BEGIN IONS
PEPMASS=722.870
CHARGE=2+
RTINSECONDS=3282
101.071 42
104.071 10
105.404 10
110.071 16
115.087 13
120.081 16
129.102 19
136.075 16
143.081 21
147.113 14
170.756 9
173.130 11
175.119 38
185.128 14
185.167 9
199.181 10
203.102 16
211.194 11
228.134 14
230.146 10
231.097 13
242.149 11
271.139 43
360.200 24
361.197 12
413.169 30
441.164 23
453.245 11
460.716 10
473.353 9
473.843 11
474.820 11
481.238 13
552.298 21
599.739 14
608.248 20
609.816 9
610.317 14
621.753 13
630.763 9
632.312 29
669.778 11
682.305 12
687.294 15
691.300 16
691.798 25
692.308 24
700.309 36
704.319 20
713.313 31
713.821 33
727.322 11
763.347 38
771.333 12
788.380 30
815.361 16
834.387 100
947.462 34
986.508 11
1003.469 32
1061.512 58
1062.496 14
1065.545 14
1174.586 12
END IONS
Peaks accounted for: y(1) +R = 175.119, y(3) +NA = 360.200, y(6) +TNG = 632.312, y(7) +M = 763.347, y(8) +A = 834.387, y(9) +I = 947.462, y(10) +N = 1061.512, y(11) +L = 1174.586, b(2) +AA = 143.081, b(3) +Q = 271.139, b(5)-NH3 = 481.238, a(2) = 115.087, imm Q = 101.071
Proposed peptide: AAQLNIAMTNGNAR
Certainty: almost certain, 99%
Mods: none; Calculated monoisotopic mass: 1443.7252 Da; Intensity explained: 37%; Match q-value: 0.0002; Protein match: Ribosomal protein L32e (AXG93_4875s1540, A0A176WNJ9); Location: 113-126; Measured neutral mass: 1443.725 Da; Order taken from the database: T9-G11, N12-A13

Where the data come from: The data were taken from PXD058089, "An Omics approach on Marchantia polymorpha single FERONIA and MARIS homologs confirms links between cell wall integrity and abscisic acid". Biological source: Marchantia polymorpha. Conditions of this sample: run type: fraction series; material: thallus with rhizoids; pooled conditions: Tak-1, Tak-2, Mpfer-1, Mpmri-1; extract: strong cation exchange fractionation; fraction: SCX fraction 6. Proteins were proteolysed with trypsin. MS instrument: Q Exactive Plus | fragmentation: HCD.